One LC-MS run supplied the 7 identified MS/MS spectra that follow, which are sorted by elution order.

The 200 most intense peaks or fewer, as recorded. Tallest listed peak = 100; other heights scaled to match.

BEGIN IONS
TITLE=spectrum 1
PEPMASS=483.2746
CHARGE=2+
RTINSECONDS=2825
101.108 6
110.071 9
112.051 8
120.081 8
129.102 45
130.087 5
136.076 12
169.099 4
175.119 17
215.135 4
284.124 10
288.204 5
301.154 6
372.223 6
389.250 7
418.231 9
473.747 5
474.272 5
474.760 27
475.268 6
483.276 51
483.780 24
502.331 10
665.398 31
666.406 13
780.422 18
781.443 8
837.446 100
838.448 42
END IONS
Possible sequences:
1. KGDYITIR (prob. 0.99)
Formula: C43H72N12O13
Species: Mus musculus
Observed mass: 964.535 Da
Annotated peaks: 837.45 -> y7 | 483.28 -> prec²⁺ | 838.45 -> y7 iso1 | 665.40 -> y5 | 474.76 -> prec-NH3²⁺ | 483.78 -> prec²⁺ iso1 | 780.42 -> y6 | 175.12 -> y1 | 666.41 -> y5 iso1 | 136.08 -> imm Y | 502.33 -> y4 | 284.12 -> b3-NH3 | 389.25 -> y3 | 301.15 -> b3 | 372.22 -> y3-NH3 | 101.11 -> a1 | 288.20 -> y2 | 474.27 -> prec-H2O²⁺ | 169.10 -> b2-NH3

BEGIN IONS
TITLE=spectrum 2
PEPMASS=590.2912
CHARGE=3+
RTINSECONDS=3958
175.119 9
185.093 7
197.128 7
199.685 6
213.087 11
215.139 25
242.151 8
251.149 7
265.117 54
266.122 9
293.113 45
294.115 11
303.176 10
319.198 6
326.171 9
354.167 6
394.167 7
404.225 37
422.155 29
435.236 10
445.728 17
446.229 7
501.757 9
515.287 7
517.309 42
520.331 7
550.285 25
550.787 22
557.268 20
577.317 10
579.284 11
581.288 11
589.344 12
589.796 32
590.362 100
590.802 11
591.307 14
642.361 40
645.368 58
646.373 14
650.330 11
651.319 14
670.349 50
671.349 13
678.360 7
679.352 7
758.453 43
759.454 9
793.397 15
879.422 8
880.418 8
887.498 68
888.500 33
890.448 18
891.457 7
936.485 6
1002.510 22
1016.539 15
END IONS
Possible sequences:
1. SPHLLSDEPDTSLTEK (prob. 0.90)
Formula: C75H121N19O30
Observed mass: 1767.852 Da
Annotated peaks: 890.45 -> y8 | 445.73 -> y8²⁺ | 793.40 -> y7 | 577.32 -> y5 | 435.24 -> b4 | 879.42 -> b8 | 891.46 -> y8 iso1 | 185.09 -> b2 | 446.23 -> y8²⁺ iso1
Apparently also in the isolation window: YEELQITAGR, 2+, precursor 590.30. Ions: 175.12 -> y1 | 293.11 -> b2 | 303.18 -> y3 | 404.23 -> y4 | 422.16 -> b3 | 517.31 -> y5 | 645.37 -> y6 | 758.45 -> y7 | 887.50 -> y8 | 1016.54 -> y9

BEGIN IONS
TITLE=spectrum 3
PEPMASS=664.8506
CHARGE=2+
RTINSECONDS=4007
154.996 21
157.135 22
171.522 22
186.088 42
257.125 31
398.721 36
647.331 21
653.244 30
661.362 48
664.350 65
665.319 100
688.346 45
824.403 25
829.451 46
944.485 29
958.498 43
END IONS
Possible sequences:
1. ANAKKPWQDTLG (prob. 0.85)
2. NAALEQENGLLR with an M+1 precursor (prob. 0.10)
More than one peptide fits the precursor and some of the fragments.
Formula: C59H93N17O18
Species: Mus musculus
Observed mass: 1327.687 Da
Annotated peaks for the first candidate: 186.09 -> b2 | 398.72 -> b7²⁺ | 257.13 -> b3 | 944.49 -> y8

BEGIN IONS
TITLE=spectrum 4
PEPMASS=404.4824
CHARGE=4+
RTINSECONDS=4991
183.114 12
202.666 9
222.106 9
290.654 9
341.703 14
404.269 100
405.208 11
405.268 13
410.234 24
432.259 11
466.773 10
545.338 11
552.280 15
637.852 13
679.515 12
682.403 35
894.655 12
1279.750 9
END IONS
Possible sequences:
1. QVLDGGIIHHISGLR (prob. 0.90)
Formula: C71H119N23O20
Species: Mus musculus
Observed mass: 1613.900 Da
Annotated peaks: 682.40 -> y6 | 410.23 -> y7²⁺ | 552.28 -> b6-H2O | 341.70 -> y6²⁺ | 637.85 -> y12²⁺ | 545.34 -> y5 | 432.26 -> y4 | 466.77 -> y8²⁺

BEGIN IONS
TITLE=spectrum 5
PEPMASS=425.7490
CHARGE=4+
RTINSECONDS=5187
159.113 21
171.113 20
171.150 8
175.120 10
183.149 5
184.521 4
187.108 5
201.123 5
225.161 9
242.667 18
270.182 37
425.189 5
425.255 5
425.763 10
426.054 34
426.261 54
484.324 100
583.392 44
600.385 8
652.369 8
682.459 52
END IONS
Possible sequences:
1. VAVTVQELFQTPVLR (prob. 0.90)
Formula: C78H130N20O22
Species: Mus musculus
Observed mass: 1698.967 Da
Annotated peaks: 484.32 -> y4 | 270.18 -> b3 | 171.11 -> b2 | 242.67 -> y4²⁺ | 175.12 -> y1 | 201.12 -> internal VT

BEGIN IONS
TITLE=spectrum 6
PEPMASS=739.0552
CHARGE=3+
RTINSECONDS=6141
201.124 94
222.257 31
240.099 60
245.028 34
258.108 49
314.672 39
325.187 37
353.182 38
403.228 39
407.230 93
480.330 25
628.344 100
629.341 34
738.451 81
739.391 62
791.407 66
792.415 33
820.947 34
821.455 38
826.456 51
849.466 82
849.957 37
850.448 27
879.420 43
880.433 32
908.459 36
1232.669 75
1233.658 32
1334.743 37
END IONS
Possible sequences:
1. EQIM[+15.9949]GPPITPVKDSLWPYK (prob. 0.90)
Formula: C103H159N23O29S
Species: Mus musculus
Observed mass: 2214.144 Da
Annotated peaks: 201.12 -> internal SL | 407.23 -> y3 | 849.47 -> y15²⁺ | 1232.67 -> y10 | 240.10 -> b2-H2O | 258.11 -> b2 | 353.18 -> b3-H2O | 821.46 -> y14²⁺ iso1 | 908.46 -> y7 | 820.95 -> y14²⁺

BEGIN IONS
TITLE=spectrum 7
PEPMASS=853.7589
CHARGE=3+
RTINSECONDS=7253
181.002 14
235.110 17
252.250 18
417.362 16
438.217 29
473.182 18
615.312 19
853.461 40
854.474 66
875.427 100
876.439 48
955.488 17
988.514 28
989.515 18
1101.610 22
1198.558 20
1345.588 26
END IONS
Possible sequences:
1. AYITFHSYSQM[+15.9949]LLIPYGYTFK (prob. 0.90)
Formula: C124H175N25O32S
Species: Mus musculus
Observed mass: 2558.255 Da
Annotated peaks: 875.43 -> y7 | 438.22 -> y7²⁺ | 988.51 -> y8 | 1345.59 -> b11 | 1101.61 -> y9 | 1198.56 -> b10 | 615.31 -> y5 | 989.52 -> y8 iso1 | 235.11 -> b2

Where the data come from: Organism of origin: Mus musculus. The digestion used trypsin. Instrument: Orbitrap Exploris 480, HCD.